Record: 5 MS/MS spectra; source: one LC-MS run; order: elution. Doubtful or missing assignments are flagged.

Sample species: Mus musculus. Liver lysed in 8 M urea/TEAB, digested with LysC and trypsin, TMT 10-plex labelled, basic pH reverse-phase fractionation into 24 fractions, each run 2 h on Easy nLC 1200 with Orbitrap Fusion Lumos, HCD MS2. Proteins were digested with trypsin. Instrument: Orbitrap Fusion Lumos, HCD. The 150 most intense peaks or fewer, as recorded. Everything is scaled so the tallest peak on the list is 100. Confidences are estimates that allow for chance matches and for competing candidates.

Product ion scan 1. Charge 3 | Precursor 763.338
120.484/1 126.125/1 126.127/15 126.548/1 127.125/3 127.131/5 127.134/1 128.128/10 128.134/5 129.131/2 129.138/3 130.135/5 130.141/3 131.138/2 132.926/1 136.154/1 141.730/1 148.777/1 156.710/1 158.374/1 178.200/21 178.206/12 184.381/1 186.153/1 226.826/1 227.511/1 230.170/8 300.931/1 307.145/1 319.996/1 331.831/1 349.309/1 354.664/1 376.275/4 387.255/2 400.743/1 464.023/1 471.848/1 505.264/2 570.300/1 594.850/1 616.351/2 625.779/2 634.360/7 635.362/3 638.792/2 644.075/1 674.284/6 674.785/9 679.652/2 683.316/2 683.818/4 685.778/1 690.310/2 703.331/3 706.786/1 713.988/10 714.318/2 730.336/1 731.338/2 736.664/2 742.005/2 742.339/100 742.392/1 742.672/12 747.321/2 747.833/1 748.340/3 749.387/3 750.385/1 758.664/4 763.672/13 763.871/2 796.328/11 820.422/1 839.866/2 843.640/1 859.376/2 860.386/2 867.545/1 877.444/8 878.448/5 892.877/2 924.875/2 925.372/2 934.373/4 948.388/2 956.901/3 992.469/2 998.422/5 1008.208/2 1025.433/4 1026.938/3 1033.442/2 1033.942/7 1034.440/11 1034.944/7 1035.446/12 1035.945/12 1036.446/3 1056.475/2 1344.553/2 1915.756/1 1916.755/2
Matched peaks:
y1 +K[+229.1629] 376.275
y3 +EE 634.360
y4 +D 749.387
y5 +A 820.422
y6 +G 877.444
y7 +D 992.469
y10++ +GRC[+57.0215] 683.316
y11++ +E 747.833
b2 +[+229.1629]-M[+15.9949]Q 505.264
y3-H2O 616.351
b4-CH4SO 730.336
b5-CH4SO 859.376
precursor-CH4SO+++ 742.005
whole tag 230.170
reporter 126.125
reporter 126.127
reporter 127.125
reporter 127.131
reporter 127.134
reporter 128.128
reporter 128.134
reporter 129.131
reporter 129.138
reporter 130.135
reporter 130.141
reporter 131.138
y3 M+1 635.362
y10++ M+1 683.818
y4 M+1 750.385
b5-CH4SO M+1 860.386
y6 M+1 878.448
Matches: {"[+229.1629]-M[+15.9949]QC[+57.0215]EEGRC[+57.0215]DGADEEK[+229.1629]": "strong, 90%"}
Protein: Protein LLP homolog (Llph, Q9D945)
Protein positions: 60-74
Measured neutral mass: 2286.992 Da

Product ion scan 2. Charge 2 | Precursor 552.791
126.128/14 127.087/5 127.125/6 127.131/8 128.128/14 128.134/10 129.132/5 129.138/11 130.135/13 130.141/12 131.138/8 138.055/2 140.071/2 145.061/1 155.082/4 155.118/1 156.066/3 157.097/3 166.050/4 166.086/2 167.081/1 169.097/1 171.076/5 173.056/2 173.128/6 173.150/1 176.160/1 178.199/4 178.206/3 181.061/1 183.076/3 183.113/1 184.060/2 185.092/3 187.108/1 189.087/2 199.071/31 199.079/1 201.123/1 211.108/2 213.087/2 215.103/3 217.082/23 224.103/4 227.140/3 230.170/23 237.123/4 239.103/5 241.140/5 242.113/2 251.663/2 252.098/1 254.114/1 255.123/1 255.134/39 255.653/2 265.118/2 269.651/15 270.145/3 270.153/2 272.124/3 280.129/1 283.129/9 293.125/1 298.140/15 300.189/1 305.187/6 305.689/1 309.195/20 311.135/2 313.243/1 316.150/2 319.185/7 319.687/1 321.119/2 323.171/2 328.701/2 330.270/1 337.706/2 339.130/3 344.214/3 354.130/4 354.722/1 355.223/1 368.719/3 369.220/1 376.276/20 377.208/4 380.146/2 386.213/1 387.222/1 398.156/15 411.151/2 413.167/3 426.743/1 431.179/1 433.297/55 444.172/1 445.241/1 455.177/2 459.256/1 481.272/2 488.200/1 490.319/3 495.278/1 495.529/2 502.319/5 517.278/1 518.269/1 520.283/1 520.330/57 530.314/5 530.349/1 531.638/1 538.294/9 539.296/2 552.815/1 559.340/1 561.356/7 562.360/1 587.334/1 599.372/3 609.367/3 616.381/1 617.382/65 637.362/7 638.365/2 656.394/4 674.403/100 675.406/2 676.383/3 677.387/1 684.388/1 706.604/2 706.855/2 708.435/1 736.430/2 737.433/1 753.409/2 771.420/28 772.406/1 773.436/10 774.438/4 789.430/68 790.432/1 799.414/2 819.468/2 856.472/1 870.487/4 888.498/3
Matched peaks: nothing assigned
Matches: no confident match
Measured neutral mass: 1103.567 Da
Seems to contain ions of: [+229.1629]-NHGVVM[+15.9949]PDANK[+229.1629] [z=3] - y1 376.276, b2 481.272, y2 490.319, b3 538.294, y3 561.356, b4 637.362, y4 676.383, b5 736.430, y5 773.436

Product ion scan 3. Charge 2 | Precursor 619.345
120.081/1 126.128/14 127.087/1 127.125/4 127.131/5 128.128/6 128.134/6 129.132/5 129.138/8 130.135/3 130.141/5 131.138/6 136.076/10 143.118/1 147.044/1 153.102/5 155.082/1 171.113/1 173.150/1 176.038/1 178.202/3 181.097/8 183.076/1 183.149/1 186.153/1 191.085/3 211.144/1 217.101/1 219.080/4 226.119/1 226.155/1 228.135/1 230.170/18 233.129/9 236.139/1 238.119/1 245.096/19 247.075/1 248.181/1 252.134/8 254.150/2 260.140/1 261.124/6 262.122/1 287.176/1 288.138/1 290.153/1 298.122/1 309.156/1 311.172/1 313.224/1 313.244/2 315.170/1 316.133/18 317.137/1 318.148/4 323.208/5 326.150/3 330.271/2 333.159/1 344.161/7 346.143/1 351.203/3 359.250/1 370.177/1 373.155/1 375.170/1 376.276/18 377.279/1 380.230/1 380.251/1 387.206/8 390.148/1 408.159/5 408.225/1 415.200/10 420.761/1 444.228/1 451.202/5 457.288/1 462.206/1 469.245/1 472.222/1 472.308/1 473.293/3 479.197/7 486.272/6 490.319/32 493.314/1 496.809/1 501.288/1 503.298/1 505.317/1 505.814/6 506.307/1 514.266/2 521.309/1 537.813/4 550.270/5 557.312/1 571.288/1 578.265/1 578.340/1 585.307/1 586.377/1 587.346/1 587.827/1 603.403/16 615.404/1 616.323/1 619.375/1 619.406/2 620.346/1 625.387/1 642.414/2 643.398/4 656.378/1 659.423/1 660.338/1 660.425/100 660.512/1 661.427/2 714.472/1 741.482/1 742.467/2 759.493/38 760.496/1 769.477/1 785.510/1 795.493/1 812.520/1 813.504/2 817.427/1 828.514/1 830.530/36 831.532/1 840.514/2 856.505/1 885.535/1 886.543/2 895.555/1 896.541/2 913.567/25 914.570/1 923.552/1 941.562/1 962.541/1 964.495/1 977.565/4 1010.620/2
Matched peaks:
y1 +K[+229.1629] 376.276
y2 +N 490.319
y3 +I 603.403
b2 +[+42.0106]-MA 245.096
b4 +LN 472.222
y1-NH3 359.250
y2-H2O 472.308
y2-NH3 473.293
y3-NH3 586.377
a2 217.101
a4 444.228
imm Y 136.076
whole tag 230.170
reporter 126.128
reporter 127.125
reporter 127.131
reporter 128.128
reporter 128.134
reporter 129.132
reporter 129.138
reporter 130.135
reporter 130.141
reporter 131.138
y1 M+1 377.279
Matches: {"[+42.0106]-MALNYINK[+229.1629]": "weak, 50%"}
Measured neutral mass: 1236.675 Da

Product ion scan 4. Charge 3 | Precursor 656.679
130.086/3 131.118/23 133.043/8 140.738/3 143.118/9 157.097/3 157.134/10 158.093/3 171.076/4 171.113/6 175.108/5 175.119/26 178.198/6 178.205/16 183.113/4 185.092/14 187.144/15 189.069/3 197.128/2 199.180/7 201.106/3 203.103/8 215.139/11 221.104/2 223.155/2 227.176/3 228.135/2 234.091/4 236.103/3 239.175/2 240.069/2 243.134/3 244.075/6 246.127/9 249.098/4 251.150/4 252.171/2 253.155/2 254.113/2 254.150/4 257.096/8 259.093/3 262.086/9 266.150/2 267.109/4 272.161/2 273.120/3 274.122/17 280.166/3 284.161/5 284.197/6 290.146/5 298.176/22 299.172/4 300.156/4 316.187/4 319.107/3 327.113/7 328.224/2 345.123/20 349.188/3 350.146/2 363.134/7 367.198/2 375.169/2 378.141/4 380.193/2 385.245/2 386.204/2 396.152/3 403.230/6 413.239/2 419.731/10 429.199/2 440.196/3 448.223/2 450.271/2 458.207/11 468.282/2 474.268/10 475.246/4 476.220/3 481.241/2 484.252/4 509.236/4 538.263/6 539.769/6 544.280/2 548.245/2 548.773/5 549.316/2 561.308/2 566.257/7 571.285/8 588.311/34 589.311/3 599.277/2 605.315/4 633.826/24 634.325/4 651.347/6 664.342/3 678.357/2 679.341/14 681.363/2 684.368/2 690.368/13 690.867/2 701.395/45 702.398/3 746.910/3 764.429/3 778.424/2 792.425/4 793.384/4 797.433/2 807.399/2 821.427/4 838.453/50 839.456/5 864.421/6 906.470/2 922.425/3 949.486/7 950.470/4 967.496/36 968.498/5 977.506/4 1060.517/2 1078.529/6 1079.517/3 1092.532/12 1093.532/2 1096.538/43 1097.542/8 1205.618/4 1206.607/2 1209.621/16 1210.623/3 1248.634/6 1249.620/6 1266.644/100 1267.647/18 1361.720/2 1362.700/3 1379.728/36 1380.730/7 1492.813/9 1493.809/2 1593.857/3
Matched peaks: nothing assigned
Matches: unassigned
Measured neutral mass: 1967.015 Da

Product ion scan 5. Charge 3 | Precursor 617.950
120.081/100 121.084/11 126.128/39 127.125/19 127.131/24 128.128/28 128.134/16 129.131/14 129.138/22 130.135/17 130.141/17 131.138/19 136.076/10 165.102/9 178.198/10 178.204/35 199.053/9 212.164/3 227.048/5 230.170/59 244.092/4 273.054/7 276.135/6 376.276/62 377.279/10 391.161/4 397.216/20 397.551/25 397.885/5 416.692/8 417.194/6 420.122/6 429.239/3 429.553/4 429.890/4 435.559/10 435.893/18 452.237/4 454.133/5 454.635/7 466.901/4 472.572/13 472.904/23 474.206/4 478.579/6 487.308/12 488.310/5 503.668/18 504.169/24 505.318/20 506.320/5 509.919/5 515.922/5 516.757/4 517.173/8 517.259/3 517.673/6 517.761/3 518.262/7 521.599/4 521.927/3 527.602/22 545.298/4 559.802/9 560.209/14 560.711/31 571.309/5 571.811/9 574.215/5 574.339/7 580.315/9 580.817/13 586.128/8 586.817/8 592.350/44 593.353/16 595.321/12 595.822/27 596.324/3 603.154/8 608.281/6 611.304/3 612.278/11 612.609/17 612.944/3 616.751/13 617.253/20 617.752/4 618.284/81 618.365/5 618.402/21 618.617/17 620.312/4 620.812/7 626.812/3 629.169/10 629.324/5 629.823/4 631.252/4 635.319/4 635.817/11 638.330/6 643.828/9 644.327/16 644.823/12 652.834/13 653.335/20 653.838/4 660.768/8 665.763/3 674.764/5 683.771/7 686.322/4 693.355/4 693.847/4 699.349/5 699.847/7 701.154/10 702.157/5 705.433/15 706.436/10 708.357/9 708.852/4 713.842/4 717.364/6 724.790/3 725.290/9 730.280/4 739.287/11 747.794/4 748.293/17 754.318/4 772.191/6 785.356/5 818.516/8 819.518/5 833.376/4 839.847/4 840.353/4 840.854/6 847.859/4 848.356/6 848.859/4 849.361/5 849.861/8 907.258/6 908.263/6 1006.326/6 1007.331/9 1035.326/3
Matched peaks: nothing assigned
Matches: no confident match
Measured neutral mass: 1850.828 Da